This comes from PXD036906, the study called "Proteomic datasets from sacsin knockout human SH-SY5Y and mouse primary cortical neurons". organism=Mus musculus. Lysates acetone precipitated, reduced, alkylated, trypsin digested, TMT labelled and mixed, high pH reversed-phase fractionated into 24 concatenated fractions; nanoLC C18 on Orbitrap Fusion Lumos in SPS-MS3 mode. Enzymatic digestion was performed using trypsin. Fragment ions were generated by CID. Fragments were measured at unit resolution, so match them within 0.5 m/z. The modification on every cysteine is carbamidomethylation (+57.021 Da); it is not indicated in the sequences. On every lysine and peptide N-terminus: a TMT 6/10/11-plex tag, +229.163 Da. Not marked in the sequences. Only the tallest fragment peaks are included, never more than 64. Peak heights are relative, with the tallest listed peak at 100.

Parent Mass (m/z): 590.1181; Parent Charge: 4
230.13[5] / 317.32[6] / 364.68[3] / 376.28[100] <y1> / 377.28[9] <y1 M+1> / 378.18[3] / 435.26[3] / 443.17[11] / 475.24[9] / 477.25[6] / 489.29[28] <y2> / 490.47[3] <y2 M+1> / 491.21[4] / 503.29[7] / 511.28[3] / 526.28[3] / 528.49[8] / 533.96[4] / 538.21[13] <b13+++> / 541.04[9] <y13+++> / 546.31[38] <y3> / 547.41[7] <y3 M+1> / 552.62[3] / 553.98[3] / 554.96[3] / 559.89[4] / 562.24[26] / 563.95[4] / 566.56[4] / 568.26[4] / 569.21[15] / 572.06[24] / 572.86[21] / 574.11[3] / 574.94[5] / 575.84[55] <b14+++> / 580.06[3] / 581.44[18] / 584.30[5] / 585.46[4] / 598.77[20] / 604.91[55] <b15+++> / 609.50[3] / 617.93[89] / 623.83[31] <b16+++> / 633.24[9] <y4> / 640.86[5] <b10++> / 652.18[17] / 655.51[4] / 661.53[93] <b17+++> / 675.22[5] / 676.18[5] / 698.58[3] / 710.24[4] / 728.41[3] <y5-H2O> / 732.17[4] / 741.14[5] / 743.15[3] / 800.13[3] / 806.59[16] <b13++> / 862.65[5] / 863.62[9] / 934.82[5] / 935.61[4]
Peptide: ALLLPGHHLVTVMLSGIK
Estimated confidence: probable, 90%
Modified residues: only the fixed ones; Molecular formula: C104[13C]8H191N25[15N]2O25S; Calculated monoisotopic mass: 2356.4434 Da; Precursor mass error: -0.1 ppm; Intensity explained: 53%; From protein: Staphylococcal nuclease domain-containing protein 1 (Snd1, Q78PY7); Protein positions: 210-227; Observed mass: 2356.443 Da; Order not fixed by the main ion series: A1-P5, G6-V10, T11-M13